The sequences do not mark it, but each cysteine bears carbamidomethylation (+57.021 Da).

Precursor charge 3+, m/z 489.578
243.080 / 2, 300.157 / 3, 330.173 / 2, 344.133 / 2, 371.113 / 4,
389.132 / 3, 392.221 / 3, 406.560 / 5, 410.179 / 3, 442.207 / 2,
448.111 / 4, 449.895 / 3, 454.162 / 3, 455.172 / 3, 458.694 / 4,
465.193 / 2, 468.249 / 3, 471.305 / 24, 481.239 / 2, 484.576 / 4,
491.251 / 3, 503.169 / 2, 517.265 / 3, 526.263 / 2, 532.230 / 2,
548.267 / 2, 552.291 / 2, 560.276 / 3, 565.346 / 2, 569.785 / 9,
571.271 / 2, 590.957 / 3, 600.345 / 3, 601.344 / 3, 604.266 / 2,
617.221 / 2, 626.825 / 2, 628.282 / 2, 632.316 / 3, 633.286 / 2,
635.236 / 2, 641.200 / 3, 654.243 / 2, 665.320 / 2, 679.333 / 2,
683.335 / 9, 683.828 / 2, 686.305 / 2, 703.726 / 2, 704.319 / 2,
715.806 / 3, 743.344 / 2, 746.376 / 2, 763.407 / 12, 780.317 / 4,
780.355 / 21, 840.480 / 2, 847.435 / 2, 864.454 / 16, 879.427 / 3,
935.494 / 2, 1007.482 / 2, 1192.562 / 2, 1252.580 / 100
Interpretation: TLDSDATYEPAKR
ID confidence: 99%
PTMs: none
Calculated mass: 1465.7049 Da
Intensity explained: 55%
Neutral mass: 1465.712 Da
Annotated peaks: y11 at 1252.580 | y4 at 471.305 | y7 at 864.454 | y6 at 763.407 | y12 2+ at 683.335 | y8 2+ at 468.249 | y5 at 600.345 | internal-DSDA at 389.132 | y10-H2O 2+ at 560.276 | b7-H2O at 686.305 | b7 at 704.319 | y7-NH3 at 847.435 | y6-NH3 at 746.376 | b5 at 532.230 | y8 at 935.494

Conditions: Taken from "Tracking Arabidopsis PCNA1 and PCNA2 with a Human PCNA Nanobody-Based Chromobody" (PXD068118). The origin of the sample is Arabidopsis thaliana. Sample details: material: flower buds; genotype: pPCNA1-PCNA1-TagRFP expressing; treatment: pull-down with RFP-Trap; extract: formaldehyde cross-linked RFP-Trap immunoprecipitate. The protein sample was treated with trypsin for digestion. Recorded on timsTOF Pro 2.